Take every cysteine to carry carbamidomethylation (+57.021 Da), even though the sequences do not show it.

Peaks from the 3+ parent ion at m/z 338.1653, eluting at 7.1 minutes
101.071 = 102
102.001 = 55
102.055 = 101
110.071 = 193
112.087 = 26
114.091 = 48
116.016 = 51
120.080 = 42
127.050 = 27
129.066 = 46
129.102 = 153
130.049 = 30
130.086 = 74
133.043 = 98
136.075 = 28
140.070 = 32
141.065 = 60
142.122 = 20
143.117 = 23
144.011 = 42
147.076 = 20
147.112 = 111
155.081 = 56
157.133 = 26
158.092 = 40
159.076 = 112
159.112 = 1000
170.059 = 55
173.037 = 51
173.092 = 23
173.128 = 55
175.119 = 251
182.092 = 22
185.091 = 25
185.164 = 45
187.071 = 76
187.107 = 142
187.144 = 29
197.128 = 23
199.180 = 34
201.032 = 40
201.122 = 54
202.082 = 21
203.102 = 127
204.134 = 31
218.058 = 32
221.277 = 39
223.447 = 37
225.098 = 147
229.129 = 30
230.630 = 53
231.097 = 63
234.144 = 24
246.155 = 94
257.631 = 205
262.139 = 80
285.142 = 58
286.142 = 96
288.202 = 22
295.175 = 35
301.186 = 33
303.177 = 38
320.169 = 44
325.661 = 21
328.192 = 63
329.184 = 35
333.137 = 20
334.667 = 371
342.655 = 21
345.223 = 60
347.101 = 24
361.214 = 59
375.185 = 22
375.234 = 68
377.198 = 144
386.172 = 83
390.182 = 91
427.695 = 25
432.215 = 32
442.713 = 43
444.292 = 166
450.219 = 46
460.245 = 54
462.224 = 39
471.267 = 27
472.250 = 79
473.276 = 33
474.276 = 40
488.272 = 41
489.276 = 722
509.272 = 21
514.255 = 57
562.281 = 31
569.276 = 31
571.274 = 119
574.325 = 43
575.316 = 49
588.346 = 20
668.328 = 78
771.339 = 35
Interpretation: GALSDHEQR [very likely, 90%]
Molecular formula: C40H65N15O16; Theoretical neutral mass: 1011.4734 Da; Mass error: +0.7 ppm; Backbone bonds with an ion: 7 of 8; Measured neutral mass: 1011.474 Da; Stretches of unproven order: G1-A2
Matched peaks:
mz,ion
175.119,y1
303.177,y2
432.215,y3
569.276,y4
285.142,y4++
342.655,y5++
771.339,y6
386.172,y6++
442.713,y7++
129.066,b2
329.184,b4
158.092,y1-NH3
101.071,a2
301.186,a4
102.055,imm. E
110.071,imm. H
112.087,imm. R-NH3
Probable second peptide in the scan: CGEPGHMAR, 3+, precursor 338.81. Ions: b2 218.058, y2 246.155, b3 347.101, y3 377.198, y4 514.255, y5 571.274, y6 668.328

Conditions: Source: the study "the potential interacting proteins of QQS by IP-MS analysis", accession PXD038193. Taxonomy: Arabidopsis thaliana. Experimental condition: material: anthers; time: flower stage 12-15; genotype: QQS overexpression (35S:QQS-Flag); extract: anti-FLAG immunoprecipitation. Proteins were proteolysed with trypsin. Fragmentation by HCD; spectra measured on LTQ.